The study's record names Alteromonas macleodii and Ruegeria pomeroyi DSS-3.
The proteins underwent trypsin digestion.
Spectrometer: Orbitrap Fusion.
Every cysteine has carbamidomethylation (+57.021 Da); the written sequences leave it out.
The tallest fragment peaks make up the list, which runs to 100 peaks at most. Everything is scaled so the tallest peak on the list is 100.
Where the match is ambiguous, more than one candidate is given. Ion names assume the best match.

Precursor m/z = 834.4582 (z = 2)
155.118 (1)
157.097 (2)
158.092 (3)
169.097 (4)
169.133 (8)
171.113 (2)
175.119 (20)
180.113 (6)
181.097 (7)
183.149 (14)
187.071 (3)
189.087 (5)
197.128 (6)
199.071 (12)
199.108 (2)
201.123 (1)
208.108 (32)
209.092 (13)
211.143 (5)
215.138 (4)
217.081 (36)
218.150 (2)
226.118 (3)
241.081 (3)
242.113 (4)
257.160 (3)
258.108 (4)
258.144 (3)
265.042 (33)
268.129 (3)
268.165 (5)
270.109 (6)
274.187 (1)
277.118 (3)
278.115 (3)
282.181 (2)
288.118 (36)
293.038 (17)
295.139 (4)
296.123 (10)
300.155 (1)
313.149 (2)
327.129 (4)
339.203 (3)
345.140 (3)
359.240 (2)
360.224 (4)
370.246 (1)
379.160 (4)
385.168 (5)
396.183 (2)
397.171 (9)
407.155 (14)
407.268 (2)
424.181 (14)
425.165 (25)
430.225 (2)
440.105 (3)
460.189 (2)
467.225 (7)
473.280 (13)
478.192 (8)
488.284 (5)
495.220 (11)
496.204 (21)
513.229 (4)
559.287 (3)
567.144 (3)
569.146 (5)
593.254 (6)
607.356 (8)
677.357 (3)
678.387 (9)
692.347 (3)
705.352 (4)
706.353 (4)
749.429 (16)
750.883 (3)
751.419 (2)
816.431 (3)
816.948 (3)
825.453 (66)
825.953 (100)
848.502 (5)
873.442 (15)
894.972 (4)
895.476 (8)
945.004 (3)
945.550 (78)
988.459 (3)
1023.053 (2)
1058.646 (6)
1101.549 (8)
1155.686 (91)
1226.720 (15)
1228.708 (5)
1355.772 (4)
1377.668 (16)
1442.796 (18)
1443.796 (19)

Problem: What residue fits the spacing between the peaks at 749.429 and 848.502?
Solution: The distance between the peaks is 99.073, which fits the residue mass of valine (V), 99.068.

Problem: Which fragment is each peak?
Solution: 175.119: y1, 274.187: y2, 607.356: y5, 678.387: y6, 749.429: y7, 848.502: y8, 945.550: y9, 473.280: y9++, 1155.686: y11, 1226.720: y12, 1355.772: y13, 1442.796: y14, 226.118: b2, 313.149: b3, 513.229: b5, 158.092: y1-NH3, 257.160: y2-NH3, 370.246: y3-NH3, 208.108: b2-H2O, 209.092: b2-NH3, 295.139: b3-H2O, 296.123: b3-NH3, 424.181: b4-H2O, 425.165: b4-NH3, 495.220: b5-H2O, 496.204: b5-NH3, 593.254: b6-NH3, 705.352: b7-H2O, 1101.549: b12-NH3, 825.453: precursor-H2O++, 169.097: int AP, 169.133: int PV-CO, 171.113: int VA, 183.149: int PL-CO, 189.087: int SE-CO, 197.128: int PV, 199.071: int SE-H2O, 211.143: int PL, 217.081: int SE, 268.165: int PVA, 270.109: int SEA-H2O, 282.181: int APL, 288.118: int SEA, 339.203: int PVAA, 385.168: int PSEA, 407.268: int PLPV, 559.287: int PVAAGY, 825.953: precursor-H2O++ isotope, 1443.796: y14 isotope

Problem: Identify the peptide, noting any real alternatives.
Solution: QPSEAPLPVAAGYLVR (99%)

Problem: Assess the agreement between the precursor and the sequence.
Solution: The computed m/z is 834.4594; the error is therefore -1.4 ppm.

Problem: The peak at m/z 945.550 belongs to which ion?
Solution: The peak at m/z 945.550 belongs to y9, i.e. the last 9 residues (PVAAGYLVR), charge 1+.

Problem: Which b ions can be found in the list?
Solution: b2, b3 and b5.

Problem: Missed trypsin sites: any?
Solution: None were missed.